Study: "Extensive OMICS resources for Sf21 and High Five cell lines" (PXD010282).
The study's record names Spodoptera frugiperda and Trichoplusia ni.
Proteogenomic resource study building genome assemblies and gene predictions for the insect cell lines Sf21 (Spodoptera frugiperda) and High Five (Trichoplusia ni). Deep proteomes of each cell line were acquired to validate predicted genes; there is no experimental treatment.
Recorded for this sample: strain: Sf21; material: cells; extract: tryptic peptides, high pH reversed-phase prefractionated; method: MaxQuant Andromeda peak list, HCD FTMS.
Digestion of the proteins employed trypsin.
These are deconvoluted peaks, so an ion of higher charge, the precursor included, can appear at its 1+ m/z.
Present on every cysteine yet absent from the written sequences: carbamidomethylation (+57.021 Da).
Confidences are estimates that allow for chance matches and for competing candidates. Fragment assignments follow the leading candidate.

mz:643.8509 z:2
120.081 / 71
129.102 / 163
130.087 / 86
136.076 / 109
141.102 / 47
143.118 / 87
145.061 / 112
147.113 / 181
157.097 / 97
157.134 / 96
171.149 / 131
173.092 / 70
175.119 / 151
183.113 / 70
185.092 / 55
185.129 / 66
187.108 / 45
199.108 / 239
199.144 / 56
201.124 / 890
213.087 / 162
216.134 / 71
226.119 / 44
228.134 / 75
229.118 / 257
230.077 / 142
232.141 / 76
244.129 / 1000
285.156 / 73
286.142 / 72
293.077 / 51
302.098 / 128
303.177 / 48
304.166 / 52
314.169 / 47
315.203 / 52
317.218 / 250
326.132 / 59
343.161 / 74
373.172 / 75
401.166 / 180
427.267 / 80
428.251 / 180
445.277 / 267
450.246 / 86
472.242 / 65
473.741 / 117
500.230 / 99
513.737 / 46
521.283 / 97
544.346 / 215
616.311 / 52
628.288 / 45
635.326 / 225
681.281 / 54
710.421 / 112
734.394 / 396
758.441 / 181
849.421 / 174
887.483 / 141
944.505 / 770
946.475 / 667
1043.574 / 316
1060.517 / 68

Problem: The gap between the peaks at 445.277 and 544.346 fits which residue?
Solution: The residue mass of valine (V) is 99.068, which matches the gap of 99.069.

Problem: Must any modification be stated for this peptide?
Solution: No, none.

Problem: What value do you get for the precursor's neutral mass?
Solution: Result 1285.687 Da; calc: (m/z − 1.00728) × 2.

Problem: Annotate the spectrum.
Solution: 147.11: y1 +K, 317.22: y3 +GL, 445.28: y4 +Q, 544.35: y5 +V, 758.44: y7 +DV, 887.48: y8 +E, 944.51: y9 +G, 1043.57: y10 +V, 145.06: b2 +SG, 244.13: b3 +V, 129.10: y1-H2O, 130.09: y1-NH3, 427.27: y4-H2O, 428.25: y4-NH3, 226.12: b3-H2O, 216.13: a3, 285.16: int(VQG), 286.14: int(VGE), 302.10: int(GED), 314.17: int(DVV), 401.17: int(VGED)

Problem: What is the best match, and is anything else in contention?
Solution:
1. SGVVGEDVVQGLK: 0.99

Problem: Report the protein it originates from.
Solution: Phosphotransferase (LOC118276330, A0A9R0EDS2, Spodoptera frugiperda), residues 163 to 175.

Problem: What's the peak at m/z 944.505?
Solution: m/z 944.505 is due to y9, that is, the last 9 residues (GEDVVQGLK), charge 1+.

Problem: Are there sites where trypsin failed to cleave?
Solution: None present.